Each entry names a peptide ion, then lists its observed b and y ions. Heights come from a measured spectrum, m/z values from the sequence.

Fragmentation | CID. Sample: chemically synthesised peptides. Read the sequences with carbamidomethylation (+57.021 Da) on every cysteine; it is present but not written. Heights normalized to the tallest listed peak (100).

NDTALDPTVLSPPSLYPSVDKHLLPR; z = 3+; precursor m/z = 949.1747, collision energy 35
331.125 / 2 b(3); 385.256 / 3 y(3); 402.162 / 2 b(4); 489.298 / 1 y(8)^2; 498.340 / 2 y(4); 515.246 / 5 b(5); 581.341 / 3 y(10)^2; 630.273 / 10 b(6); 635.399 / 2 y(5); 662.872 / 2 y(11)^2
719.414 / 1 y(12)^2; 727.326 / 2 b(7); 763.494 / 4 y(6); 811.457 / 2 y(14)^2; 828.373 / 3 b(8); 859.983 / 41 y(15)^2; 878.521 / 4 y(7); 903.499 / 27 y(16)^2; 927.442 / 21 b(9); 960.041 / 7 y(17)^2
977.589 / 2 y(8); 1009.575 / 6 y(18)^2; 1040.526 / 6 b(10); 1060.099 / 4 y(19)^2; 1064.621 / 2 y(9); 1106.063 / 3 b(21)^2; 1108.625 / 100 y(20)^2; 1127.558 / 5 b(11); 1161.674 / 4 y(10); 1166.139 / 42 y(21)^2
1174.592 / 1 b(22)^2; 1222.681 / 21 y(22)^2; 1224.611 / 2 b(12); 1258.200 / 6 y(23)^2; 1308.723 / 2 y(24)^2; 1321.663 / 2 b(13); 1324.737 / 1 y(11); 1336.203 / 2 b(25)^2; 1408.695 / 1 b(14)

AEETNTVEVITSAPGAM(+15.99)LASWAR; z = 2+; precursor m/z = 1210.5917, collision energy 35
519.267 / 2 y(4); 590.305 / 2 y(5); 703.389 / 2 y(6); 745.336 / 1 b(7); 850.424 / 5 y(7); 874.379 / 2 b(8); 921.461 / 2 y(8); 938.485 / 2 y(18)^2; 973.447 / 5 b(9); 978.483 / 3 y(9)
1046.031 / 1 y(20)^2; 1075.535 / 100 y(10); 1086.531 / 9 b(10); 1110.552 / 2 y(21)^2; 1146.572 / 39 y(11); 1175.073 / 3 y(22)^2; 1187.579 / 6 b(11); 1233.604 / 14 y(12); 1274.611 / 4 b(12); 1334.652 / 31 y(13)
1345.648 / 9 b(13); 1447.736 / 15 y(14); 1499.722 / 2 b(15); 1546.805 / 6 y(15); 1570.760 / 1 b(16); 1675.847 / 8 y(16); 1774.916 / 2 y(17)

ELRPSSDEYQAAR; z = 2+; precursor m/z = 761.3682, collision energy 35
317.193 / 3 y(3); 369.182 / 1 y(6)^2; 399.235 / 12 b(3); 445.252 / 3 y(4); 457.714 / 1 b(8)^2; 539.246 / 3 b(9)^2; 562.254 / 4 y(10)^2; 583.320 / 4 b(5); 603.275 / 3 b(10)^2; 608.315 / 43 y(5)
638.794 / 3 b(11)^2; 640.305 / 3 y(11)^2; 670.352 / 7 b(6); 674.312 / 1 b(12)^2; 696.847 / 6 y(12)^2; 737.358 / 100 y(6); 785.379 / 100 b(7); 852.385 / 6 y(7); 914.421 / 40 b(8); 939.417 / 4 y(8)
1026.449 / 4 y(9); 1077.485 / 10 b(9); 1123.501 / 30 y(10); 1205.543 / 12 b(10); 1276.580 / 9 b(11); 1347.618 / 27 b(12)

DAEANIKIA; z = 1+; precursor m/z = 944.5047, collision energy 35
316.114 / 1 b(3); 331.234 / 4 y(3); 387.151 / 2 b(4); 444.318 / 2 y(4); 501.194 / 7 b(5); 558.361 / 2 y(5); 614.278 / 41 b(6); 629.398 / 5 y(6); 742.373 / 7 b(7); 758.441 / 2 y(7)
829.478 / 9 y(8); 855.457 / 100 b(8)

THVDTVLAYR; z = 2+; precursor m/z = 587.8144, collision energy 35
239.114 / 38 b(2); 338.182 / 27 y(2); 409.219 / 8 y(3); 453.209 / 7 b(4); 522.303 / 12 y(4); 537.291 / 25 y(9)^2; 554.257 / 3 b(5); 621.372 / 7 y(5); 653.325 / 5 b(6); 722.420 / 14 y(6)
766.409 / 6 b(7); 837.446 / 65 y(7); 936.515 / 100 y(8); 1000.510 / 3 b(9)

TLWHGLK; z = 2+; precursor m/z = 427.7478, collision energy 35
147.113 / 2 y(1); 215.139 / 17 b(2); 317.218 / 7 y(3); 320.682 / 11 y(5)^2; 377.224 / 8 y(6)^2; 401.218 / 3 b(3); 454.277 / 10 y(4); 538.277 / 3 b(4); 640.357 / 100 y(5); 708.383 / 7 b(6)
753.441 / 1 y(6)